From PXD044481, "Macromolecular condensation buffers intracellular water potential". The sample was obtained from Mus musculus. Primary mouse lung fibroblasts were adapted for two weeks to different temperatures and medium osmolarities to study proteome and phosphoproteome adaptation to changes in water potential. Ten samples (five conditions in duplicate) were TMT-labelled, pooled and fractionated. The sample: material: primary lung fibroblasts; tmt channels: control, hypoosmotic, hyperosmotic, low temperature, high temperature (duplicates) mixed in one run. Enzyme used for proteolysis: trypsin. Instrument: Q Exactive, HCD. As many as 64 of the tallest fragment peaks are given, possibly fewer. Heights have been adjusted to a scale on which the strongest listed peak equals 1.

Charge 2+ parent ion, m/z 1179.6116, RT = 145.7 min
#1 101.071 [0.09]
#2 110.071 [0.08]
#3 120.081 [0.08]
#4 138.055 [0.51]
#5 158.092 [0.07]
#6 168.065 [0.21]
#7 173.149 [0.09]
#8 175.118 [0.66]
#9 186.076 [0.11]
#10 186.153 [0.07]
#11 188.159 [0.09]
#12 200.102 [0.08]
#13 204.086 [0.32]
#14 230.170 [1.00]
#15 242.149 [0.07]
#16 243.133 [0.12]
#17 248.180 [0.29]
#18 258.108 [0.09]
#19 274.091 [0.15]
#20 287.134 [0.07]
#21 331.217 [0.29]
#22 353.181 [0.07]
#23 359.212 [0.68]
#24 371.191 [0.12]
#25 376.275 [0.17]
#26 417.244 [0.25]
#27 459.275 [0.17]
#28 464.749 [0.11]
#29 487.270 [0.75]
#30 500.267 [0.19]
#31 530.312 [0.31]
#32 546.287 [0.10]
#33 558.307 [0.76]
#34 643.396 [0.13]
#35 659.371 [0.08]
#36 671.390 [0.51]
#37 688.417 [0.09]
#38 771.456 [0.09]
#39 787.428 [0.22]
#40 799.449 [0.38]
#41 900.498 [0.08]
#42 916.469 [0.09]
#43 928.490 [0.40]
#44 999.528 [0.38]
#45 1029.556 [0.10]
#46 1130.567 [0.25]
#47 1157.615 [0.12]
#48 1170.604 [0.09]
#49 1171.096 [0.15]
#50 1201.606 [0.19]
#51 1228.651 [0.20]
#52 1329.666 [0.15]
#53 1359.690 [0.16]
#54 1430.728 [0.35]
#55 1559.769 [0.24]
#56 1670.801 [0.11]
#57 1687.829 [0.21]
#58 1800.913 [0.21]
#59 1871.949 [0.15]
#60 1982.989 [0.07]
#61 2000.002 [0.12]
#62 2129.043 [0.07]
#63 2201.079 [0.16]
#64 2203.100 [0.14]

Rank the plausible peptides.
{"(tmt)-EQALQEAMAQLEQLELER": "secure"}

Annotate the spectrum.
101.07 imm Q; 158.09 y1-NH3; 175.12 y1; 200.10 QA internal; 230.17 cleaved tag; 242.15 LQ internal; 243.13 LE internal; 258.11 QE internal; 287.13 y2-NH3; 331.22 a1; 353.18 LQE-H2O internal; 359.21 b1; 371.19 LQE internal; 417.24 y3; 459.28 a2; 487.27 b2; 530.31 a3; 546.29 y4; 558.31 b3; 643.40 a4; 659.37 y5; 671.39 b4; 771.46 a5; 787.43 y6; 799.45 b5; 900.50 a6; 916.47 y7; 928.49 b6; 999.53 b7; 1029.56 y8; 1130.57 b8; 1157.62 y9; 1170.60 p-H2O(2+); 1171.10 p-NH3(2+); 1201.61 b9; 1228.65 y10; 1329.67 b10; 1359.69 y11; 1430.73 y12; 1559.77 y13; 1670.80 y14-NH3; 1687.83 y14; 1800.91 y15; 1871.95 y16; 1982.99 y17-NH3; 2000.00 y17

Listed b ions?
b1, b2, b3, b4, b5, b6, b7, b8, b9 and b10.

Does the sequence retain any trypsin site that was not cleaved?
No, none.

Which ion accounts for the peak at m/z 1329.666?
The ion at m/z 1329.666 is b10, corresponding to the first 10 residues (EQALQEAMAQ), charge 1+.

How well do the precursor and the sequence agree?
The computed m/z is 1179.6123; the error is therefore -0.6 ppm.